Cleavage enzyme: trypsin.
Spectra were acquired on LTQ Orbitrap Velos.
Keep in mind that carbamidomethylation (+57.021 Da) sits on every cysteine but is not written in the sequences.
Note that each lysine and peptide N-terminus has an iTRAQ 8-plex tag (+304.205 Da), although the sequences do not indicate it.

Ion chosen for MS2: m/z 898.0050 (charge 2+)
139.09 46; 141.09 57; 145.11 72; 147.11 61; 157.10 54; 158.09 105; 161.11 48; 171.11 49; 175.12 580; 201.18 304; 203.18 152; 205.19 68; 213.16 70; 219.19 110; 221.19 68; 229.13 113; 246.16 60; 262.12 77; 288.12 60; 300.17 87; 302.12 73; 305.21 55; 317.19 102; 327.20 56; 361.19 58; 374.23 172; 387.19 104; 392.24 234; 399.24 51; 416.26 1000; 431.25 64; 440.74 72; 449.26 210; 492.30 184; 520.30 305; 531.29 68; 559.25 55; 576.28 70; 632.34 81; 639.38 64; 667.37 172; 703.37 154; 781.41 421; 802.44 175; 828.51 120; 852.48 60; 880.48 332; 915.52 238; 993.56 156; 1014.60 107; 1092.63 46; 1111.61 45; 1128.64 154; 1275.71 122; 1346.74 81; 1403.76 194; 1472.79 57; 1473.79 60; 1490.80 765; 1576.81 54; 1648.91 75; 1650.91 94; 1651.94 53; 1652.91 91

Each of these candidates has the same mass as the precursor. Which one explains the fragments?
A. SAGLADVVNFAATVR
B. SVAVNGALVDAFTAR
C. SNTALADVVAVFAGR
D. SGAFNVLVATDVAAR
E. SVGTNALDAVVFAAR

D, i.e. SGAFNVLVATDVAAR. Matched ions (b and y): 5 for A, 4 for B, 3 for C, 22 for D and 5 for E.

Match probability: 0.99
Explained peaks: 158.09 is y1-NH3, 171.11 is int. VA, 175.12 is y1, 213.16 is int. VL, 229.13 is y2-NH3, 246.16 is y2, 262.12 is int. FN, 288.12 is int. ATD, 300.17 is y3-NH3, 317.19 is y3, 327.20 is int. NVL, 361.19 is int. FNV, 387.19 is int. VATD, 392.24 is b1, 399.24 is y4-NH3, 416.26 is y4, 431.25 is b2-H2O, 449.26 is b2, 492.30 is a3, 520.30 is b3, 531.29 is y5, 632.34 is y6, 639.38 is a4, 667.37 is b4, 703.37 is y7, 781.41 is b5, 802.44 is y8, 880.48 is b6, 915.52 is y9, 993.56 is b7, 1014.60 is y10, 1092.63 is b8, 1111.61 is y11-NH3, 1128.64 is y11, 1275.71 is y12, 1346.74 is y13, 1403.76 is y14